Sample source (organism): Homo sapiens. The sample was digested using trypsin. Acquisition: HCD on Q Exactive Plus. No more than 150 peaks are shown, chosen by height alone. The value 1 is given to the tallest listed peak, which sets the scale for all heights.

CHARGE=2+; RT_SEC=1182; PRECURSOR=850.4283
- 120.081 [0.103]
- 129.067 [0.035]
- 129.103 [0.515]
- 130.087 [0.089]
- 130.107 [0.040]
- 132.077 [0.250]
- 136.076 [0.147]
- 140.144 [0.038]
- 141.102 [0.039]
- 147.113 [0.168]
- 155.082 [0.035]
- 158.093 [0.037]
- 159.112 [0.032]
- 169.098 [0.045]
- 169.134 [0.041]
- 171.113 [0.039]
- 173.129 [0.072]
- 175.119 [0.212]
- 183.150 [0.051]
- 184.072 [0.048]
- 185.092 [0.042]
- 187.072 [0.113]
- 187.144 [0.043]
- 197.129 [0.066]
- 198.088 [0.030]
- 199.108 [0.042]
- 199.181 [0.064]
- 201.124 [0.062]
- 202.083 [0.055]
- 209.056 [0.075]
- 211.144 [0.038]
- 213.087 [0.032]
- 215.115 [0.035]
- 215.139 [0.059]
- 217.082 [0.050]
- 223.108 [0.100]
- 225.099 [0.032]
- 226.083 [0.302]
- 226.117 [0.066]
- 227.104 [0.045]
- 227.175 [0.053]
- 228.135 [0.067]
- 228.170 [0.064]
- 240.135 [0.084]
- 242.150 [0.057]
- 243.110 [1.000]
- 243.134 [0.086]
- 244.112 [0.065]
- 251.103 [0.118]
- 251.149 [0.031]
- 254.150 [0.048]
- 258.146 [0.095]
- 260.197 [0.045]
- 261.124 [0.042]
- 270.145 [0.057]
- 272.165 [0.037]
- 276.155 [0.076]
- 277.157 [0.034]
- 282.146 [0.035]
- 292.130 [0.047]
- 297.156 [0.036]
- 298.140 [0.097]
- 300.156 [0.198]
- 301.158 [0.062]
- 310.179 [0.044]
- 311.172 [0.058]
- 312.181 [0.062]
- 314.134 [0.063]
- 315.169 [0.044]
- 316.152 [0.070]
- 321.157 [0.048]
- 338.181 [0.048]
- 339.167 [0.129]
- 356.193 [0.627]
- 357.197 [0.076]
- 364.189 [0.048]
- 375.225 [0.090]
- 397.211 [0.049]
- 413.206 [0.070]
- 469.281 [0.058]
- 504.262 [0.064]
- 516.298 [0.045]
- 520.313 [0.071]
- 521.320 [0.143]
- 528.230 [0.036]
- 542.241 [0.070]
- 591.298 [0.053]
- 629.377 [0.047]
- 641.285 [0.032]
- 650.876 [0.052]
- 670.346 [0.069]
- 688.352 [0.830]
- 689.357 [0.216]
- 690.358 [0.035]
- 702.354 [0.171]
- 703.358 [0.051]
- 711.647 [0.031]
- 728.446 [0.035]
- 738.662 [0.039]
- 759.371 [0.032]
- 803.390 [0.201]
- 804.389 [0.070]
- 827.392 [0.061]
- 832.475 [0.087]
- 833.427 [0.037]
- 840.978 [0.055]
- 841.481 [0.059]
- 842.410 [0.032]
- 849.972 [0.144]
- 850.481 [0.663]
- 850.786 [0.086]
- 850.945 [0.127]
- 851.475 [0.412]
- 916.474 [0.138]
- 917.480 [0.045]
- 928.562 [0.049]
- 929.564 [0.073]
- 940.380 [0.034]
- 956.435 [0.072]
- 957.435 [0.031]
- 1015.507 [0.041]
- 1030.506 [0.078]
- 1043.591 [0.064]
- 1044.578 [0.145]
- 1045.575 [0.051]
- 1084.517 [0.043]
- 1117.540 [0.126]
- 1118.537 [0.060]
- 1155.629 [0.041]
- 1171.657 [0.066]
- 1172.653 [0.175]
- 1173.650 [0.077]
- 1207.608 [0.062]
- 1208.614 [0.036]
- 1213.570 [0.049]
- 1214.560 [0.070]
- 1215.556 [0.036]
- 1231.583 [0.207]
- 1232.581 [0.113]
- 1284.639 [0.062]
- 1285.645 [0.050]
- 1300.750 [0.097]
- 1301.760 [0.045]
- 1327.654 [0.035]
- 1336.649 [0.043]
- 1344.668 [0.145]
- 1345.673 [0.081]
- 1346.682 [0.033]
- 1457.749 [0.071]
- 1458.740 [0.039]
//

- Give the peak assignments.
  147.113 (y1 +K), 276.155 (y2 +E), 375.225 (y3 +V), 591.298 (y5 +SE), 688.352 (y6 +P), 1030.506 (y9 +NLD), 1117.540 (y10 +S), 1231.583 (y11 +N), 1344.668 (y12 +L), 1457.749 (y13 +L), 243.110 (b2 +NQ), 356.193 (b3 +L), 469.281 (b4 +L), 670.346 (b6 +NS), 129.103 (y1-H2O), 130.087 (y1-NH3), 258.146 (y2-H2O), 1213.570 (y11-H2O), 1214.560 (y11-NH3), 225.099 (b2-H2O), 226.083 (b2-NH3), 338.181 (b3-H2O), 339.167 (b3-NH3), 215.115 (a2), 184.072 (internal NS-H2O), 185.092 (internal PS), 199.181 (internal LL-CO), 202.083 (internal NS), 213.087 (internal DP), 217.082 (internal SE), 227.175 (internal LL), 228.135 (internal LN), 242.150 (internal QL), 297.156 (internal LNS-H2O), 298.140 (internal SEV-H2O), 314.134 (internal PSE), 315.169 (internal LNS), 316.152 (internal SEV), 413.206 (internal LDPS), 130.107 (y1-H2O+i), 244.112 (b2+i), 277.157 (y2+i), 357.197 (b3+i), 689.357 (y6+i), 690.358 (y6+2i), 1118.537 (y10+i), 1215.556 (y11-NH3+i), 1232.581 (y11+i), 1345.673 (y12+i), 1346.682 (y12+2i), 1458.740 (y13+i)

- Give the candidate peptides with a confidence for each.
  NQLLNSNLDPSEVEK - 99%

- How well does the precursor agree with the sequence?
  The m/z calculates to 850.4285, so the error is -0.2 ppm.

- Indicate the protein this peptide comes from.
  Valine--tRNA ligase (VARS1, P26640), residues 887 to 901.

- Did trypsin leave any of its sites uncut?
  Count: 0.

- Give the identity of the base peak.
  m/z 243.110: b2, the first 2 residues (NQ), charge 1+.